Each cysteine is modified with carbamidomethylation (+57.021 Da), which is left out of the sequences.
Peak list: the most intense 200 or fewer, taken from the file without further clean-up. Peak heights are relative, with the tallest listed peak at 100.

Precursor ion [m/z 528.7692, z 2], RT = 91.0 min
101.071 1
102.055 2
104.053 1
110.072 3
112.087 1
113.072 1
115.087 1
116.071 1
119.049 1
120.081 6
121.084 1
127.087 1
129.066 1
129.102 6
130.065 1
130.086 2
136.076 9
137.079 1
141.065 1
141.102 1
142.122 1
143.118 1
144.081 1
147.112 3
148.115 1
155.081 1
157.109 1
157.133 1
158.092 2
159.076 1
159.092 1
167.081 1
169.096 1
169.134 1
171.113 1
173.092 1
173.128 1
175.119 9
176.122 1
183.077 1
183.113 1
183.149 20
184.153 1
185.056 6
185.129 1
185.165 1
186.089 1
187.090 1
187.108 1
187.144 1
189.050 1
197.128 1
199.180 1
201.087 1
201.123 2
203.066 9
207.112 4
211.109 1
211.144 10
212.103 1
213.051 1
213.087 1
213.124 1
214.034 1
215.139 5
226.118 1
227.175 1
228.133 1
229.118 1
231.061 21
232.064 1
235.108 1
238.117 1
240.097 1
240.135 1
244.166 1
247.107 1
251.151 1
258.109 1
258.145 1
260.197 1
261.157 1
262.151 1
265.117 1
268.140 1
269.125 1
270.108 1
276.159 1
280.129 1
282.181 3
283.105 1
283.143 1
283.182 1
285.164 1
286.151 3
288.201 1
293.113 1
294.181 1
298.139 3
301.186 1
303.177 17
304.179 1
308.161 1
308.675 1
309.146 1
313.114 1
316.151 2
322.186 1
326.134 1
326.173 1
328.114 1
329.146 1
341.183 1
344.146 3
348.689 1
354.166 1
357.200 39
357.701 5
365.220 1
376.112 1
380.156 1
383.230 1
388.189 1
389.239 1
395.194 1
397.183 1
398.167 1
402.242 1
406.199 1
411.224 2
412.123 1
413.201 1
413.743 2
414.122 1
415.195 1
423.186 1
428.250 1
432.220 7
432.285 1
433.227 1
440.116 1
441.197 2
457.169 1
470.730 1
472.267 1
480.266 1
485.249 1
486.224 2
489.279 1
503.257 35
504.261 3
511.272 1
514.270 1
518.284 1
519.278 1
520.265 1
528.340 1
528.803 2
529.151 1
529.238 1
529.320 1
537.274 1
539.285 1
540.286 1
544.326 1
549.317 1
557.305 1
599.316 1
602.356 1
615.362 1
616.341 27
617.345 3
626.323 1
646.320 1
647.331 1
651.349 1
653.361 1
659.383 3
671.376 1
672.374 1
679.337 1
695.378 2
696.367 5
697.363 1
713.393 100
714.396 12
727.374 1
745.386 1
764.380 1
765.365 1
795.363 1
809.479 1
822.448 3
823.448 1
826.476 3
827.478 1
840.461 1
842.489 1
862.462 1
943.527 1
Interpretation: DDLPLAEQR
Confidence: 99%
Modified residues: none; Molecular formula: C44H73N13O17; Monoisotopic mass: 1055.5247 Da; Mass error: -0.8 ppm; Explained intensity: 74%; Bond coverage: 7 of 8; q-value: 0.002; Organism: Mus musculus; Precursor neutral mass: 1055.524 Da; Termini: one end was not made by the enzyme; Residues whose order the peaks leave open: none
Interpreted peaks:
imm. Q: 101.071
imm. E: 102.055
imm. R-NH3: 112.087
y_1-H2O: 157.109
int. LA-CO: 157.133
y_1-NH3: 158.092
int. AE-CO: 173.092
y_1: 175.119
y_1 iso1: 176.122
int. AE-H2O: 183.077
int. LP-CO: 183.149
int. LP-CO iso1: 184.153
int. LA: 185.129
int. AE: 201.087
int. DL-CO: 201.123
a_2: 203.066
int. LP: 211.144
b_2-H2O: 213.051
int. DL: 229.118
b_2: 231.061
b_2 iso1: 232.064
int. EQ-H2O: 240.097
int. EQ: 258.109
int. PLA: 282.181
int. PLA iso1: 283.182
y_2-H2O: 285.164
y_2-NH3: 286.151
y_2: 303.177
y_2 iso1: 304.179
y_5(2+): 308.675
a_3: 316.151
b_3-H2O: 326.134
int. DLP: 326.173
int. AEQ: 329.146
b_3: 344.146
y_6-NH3(2+): 348.689
y_6(2+): 357.200
y_6(2+) iso1: 357.701
int. PLAE: 411.224
a_4: 413.201
y_7(2+): 413.743
y_3-NH3: 415.195
b_4-H2O: 423.186
y_3: 432.220
y_3 iso1: 433.227
b_4: 441.197
y_4-H2O: 485.249
y_4: 503.257
y_4 iso1: 504.261
int. PLAEQ: 539.285
int. PLAEQ iso1: 540.286
y_5-NH3: 599.316
y_5: 616.341
y_5 iso1: 617.345
y_6-H2O: 695.378
y_6-NH3: 696.367
y_6: 713.393
y_6 iso1: 714.396
y_7: 826.476
y_7 iso1: 827.478

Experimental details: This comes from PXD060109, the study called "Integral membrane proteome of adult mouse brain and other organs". The biological material was derived from Mus musculus. Sample conditions: genotype: wild type; material: skeletal muscle; extract: integral membrane fraction (carbonate-extracted); time: adult. Protease: trypsin.